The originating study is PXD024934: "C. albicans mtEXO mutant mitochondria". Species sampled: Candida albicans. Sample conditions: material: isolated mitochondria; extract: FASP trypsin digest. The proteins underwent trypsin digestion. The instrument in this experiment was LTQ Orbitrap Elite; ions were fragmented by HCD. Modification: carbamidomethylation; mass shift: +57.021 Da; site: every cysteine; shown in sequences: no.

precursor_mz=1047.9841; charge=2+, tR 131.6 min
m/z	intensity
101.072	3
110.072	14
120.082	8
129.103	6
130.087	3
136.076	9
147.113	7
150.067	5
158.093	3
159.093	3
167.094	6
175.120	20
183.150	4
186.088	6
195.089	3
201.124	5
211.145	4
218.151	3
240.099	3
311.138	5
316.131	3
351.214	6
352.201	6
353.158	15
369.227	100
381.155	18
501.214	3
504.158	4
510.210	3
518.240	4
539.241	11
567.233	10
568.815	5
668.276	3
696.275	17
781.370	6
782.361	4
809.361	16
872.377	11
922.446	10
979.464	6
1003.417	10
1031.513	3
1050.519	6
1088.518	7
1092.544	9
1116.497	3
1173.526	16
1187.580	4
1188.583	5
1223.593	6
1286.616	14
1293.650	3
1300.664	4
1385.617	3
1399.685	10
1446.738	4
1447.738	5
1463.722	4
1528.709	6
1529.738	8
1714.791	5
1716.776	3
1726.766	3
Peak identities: y1 175.120; y3 369.227; y7 872.377; y8 1003.417; y9 1116.497; y10 1173.526; y11 1286.616; y12 1399.685; y14 1714.791; b4 381.155; b5 567.233; b6 696.275; b7 809.361; b8 922.446; b9 979.464; b10 1092.544; b11 1223.593; b15 1726.766; y1-NH3 158.093; y3-H2O 351.214; y3-NH3 352.201; a4 353.158; a5 539.241; a6 668.276; a7 781.370; internal GH-CO 167.094; internal GH 195.089; internal WE 316.131; internal PCMD 504.158; internal EGHW 510.210; Imm-H 110.072; Imm-W 159.093
Putative peptide: GEGHWEILGIMPCMDPPR
Est. probability: 0.99
Molecular formula: C91H139N25O26S3
Explained intensity: 71%
Bonds covered: 10 of 17
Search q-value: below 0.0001
Protein: Plasma membrane ATPase 1 (PMA1, P28877)
Residues: 497-514
Taxon: Candida albicans